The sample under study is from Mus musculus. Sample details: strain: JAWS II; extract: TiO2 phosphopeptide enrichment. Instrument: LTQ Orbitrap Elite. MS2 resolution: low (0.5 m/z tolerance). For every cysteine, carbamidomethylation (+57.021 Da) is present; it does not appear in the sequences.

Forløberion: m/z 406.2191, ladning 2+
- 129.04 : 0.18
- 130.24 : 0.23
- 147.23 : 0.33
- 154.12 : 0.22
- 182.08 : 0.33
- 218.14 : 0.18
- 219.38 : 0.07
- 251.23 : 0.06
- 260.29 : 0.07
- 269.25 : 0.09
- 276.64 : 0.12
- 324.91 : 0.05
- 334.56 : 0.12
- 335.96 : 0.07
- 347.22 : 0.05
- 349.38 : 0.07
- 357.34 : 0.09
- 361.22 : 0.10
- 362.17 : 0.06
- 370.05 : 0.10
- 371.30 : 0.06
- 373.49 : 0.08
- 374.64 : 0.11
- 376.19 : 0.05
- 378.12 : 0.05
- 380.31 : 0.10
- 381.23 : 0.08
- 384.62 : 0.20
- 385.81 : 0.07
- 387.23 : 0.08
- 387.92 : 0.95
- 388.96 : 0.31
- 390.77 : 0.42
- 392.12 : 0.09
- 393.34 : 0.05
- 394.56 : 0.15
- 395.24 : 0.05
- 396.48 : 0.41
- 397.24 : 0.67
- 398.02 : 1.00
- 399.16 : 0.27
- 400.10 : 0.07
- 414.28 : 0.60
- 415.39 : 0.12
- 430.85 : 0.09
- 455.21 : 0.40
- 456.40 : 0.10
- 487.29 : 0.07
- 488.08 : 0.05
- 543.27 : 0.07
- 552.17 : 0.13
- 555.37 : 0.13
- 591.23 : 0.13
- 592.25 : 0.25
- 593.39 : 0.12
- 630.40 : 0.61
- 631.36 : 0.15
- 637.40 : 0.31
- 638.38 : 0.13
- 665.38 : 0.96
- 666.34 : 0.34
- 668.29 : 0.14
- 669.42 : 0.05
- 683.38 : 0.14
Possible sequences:
  T[Phospho]SLGLIK (prob. 40%)
  TS[Phospho]LGLIK (prob. 25%)
  IS[Phospho]VATLK (prob. 5%)
Neutral mass: 810.424 Da
Peak annotations, assuming the first: 147.23 (y1), 154.12 (a1), 251.23 (b2-H2O), 260.29 (y2), 269.25 (b2), 357.34 (precursor-H3PO4 2+), 373.49 (y3), 397.24 (precursor-H2O 2+), 543.27 (y5), 552.17 (b5), 630.40 (y6), 631.36 (y6 iso1), 665.38 (b6), 666.34 (b6 iso1)